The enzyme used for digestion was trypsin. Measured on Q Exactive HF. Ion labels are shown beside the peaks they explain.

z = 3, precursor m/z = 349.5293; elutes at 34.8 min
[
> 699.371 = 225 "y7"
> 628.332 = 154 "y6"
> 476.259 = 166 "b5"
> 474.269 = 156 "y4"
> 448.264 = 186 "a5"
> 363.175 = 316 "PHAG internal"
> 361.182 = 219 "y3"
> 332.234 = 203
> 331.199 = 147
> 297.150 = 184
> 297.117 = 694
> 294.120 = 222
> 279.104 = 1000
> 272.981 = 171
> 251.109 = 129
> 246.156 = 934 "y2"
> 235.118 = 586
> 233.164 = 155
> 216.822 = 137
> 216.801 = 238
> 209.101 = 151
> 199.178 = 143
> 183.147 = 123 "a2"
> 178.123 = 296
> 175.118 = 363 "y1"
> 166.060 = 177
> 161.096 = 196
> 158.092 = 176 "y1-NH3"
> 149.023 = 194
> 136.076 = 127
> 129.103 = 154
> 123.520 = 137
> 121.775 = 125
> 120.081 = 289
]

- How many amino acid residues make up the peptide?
  10 residues long.

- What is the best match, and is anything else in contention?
    LPHAGPLDAR | firm, 99%